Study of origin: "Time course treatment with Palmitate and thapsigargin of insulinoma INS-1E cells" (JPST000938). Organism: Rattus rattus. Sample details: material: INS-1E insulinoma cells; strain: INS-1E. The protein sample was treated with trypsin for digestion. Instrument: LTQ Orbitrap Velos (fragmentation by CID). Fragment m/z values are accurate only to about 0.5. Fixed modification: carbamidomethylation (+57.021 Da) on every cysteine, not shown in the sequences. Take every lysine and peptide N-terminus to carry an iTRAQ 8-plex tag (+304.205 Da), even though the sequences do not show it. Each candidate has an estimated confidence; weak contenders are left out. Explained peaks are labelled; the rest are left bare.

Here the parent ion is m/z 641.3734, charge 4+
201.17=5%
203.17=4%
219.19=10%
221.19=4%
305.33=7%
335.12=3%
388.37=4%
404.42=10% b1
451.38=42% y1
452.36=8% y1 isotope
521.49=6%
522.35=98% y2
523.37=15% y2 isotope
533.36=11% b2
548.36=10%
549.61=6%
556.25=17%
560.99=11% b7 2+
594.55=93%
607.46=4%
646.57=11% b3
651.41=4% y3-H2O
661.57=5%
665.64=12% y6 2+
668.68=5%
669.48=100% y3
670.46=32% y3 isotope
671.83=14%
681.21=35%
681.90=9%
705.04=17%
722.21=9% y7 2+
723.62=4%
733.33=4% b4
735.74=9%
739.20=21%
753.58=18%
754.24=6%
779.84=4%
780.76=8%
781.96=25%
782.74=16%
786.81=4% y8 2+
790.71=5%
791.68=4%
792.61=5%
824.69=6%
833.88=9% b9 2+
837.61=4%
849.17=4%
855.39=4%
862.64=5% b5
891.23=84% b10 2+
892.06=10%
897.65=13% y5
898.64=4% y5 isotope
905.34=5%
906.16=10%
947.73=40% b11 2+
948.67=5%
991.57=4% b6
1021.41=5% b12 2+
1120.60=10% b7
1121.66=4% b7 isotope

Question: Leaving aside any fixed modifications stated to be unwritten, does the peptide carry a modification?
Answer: No, nothing to report.

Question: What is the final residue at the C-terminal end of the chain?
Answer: That is lysine (K).

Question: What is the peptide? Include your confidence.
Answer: VELSEEELKDLFAK (0.99)